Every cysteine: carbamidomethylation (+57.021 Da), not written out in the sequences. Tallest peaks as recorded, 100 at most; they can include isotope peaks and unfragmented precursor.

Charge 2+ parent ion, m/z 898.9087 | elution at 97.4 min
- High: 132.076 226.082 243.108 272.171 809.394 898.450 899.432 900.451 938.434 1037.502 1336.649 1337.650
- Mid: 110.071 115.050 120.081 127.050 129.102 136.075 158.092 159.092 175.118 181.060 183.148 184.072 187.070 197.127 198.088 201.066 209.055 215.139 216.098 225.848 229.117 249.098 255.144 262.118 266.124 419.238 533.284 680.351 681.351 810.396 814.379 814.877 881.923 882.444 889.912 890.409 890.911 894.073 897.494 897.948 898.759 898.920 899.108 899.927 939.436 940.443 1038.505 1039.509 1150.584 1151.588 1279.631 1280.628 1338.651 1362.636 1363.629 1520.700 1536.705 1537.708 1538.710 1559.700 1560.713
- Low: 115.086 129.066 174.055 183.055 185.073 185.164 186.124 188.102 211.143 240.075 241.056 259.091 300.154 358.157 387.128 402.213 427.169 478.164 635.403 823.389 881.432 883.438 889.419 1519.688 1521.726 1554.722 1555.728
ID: NQW(diox)GEIVEEFNFPR (strong)
PTMs: dioxidation on W3 | Theoretical neutral mass: 1795.8166 Da | Precursor mass error: -7.6 ppm | Intensity explained: 54% | Bonds covered: 12 of 13 | Protein: AT-rich interactive domain-containing protein 2 (ARID2, Q68CP9) | Protein positions: 67-80
Peaks accounted for:
immonium F	120.08
y1-NH3	158.09
immonium W	159.09
y1	175.12
internal GE	187.07
b2-NH3	226.08
internal VE	229.12
b2	243.11
y2-NH3	255.14
internal EE	259.09
internal FN	262.12
y2	272.17
internal GEI	300.15
internal VEE	358.16
y3-NH3	402.21
y3	419.24
y4	533.28
y5	680.35
y5 isotope	681.35
y6	809.39
y6 isotope	810.40
prec-H2O²⁺	889.91
prec-H2O²⁺ isotope	890.41
prec-H2O²⁺ 2nd isotope	890.91
y7	938.43
y7 isotope	939.44
y7 2nd isotope	940.44
y8	1037.50
y8 isotope	1038.51
y8 2nd isotope	1039.51
y9	1150.58
y9 isotope	1151.59
y10	1279.63
y10 isotope	1280.63
y11	1336.65
y11 isotope	1337.65
y11 2nd isotope	1338.65
y12-H2O	1536.71
y12-H2O isotope	1537.71
y12-H2O 2nd isotope	1538.71
y12	1554.72
y12 isotope	1555.73

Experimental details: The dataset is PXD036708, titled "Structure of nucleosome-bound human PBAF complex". Taxonomy: Homo sapiens. Structural study of the recombinant 13-subunit human PBAF chromatin remodeling complex bound to an in vitro acetylated nucleosome in the ADP-BeF3 state. Cross-linking mass spectrometry of the PBAF-nucleosome complex supported cryo-EM model building; the three runs are repeat injections of one cross-linked sample. PBAF (expressed in Expi293F cells) mixed 1:1 with acetylated nucleosome plus ADP-BeF3, cross-linked with DSS, acetone precipitated, reduced, alkylated, trypsin digested, C18 desalted; EASY-nLC, Q Exactive DDA, pLink2 analysis. Conditions of this sample: strain: Expi293F; material: purified recombinant PBAF complex bound to acetylated nucleosome; treatment: DSS cross-linking with ADP-BeF3. Enzyme used for proteolysis: trypsin. MS2 spectra: HCD, acquired on Q Exactive.